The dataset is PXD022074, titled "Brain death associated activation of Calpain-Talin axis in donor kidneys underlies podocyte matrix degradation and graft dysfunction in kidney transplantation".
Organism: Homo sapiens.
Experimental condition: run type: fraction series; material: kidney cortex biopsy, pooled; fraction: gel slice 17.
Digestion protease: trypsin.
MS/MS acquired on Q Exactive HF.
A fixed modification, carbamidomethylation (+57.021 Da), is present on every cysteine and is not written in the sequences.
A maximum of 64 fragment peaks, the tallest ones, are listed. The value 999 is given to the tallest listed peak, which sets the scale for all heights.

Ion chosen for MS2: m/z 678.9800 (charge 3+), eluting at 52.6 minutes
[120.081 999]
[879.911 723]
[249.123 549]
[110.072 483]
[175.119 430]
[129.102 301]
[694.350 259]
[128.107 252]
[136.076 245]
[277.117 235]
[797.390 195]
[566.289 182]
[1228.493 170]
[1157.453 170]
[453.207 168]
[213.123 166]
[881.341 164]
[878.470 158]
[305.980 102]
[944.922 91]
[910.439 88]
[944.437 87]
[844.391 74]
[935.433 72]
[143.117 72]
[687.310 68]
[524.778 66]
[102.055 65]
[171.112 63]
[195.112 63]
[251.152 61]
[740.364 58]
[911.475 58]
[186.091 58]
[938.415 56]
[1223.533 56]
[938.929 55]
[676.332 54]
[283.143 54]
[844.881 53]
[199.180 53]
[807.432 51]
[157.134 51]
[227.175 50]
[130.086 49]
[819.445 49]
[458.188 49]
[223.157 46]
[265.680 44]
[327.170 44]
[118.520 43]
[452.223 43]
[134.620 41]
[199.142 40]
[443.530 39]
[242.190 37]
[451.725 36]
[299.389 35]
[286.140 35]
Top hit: FEAMERYDDAIQLYDR
Certainty: secure, 99%
PTMs: none
Chemical formula: C89H131N23O30S
Calculated mass: 2033.9153 Da
Precursor mass error: +1.4 ppm
Intensity explained: 57%
Cleavages seen: 9 of 15
Protein match: ER membrane protein complex subunit 2 (EMC2, Q15006)
Location: 97-112
Organism: Homo sapiens
Ions assigned:
120.081  imm F
879.911  y14^2+
249.123  a2
175.119  y1
694.350  y5
136.076  imm Y
277.117  b2
566.289  y4
1228.493  b10
1157.453  b9
453.207  y3
878.470  y7
944.437  y15^2+
844.391  y13^2+
935.433  y15-H2O^2+
102.055  imm E
676.332  y5-H2O
807.432  y6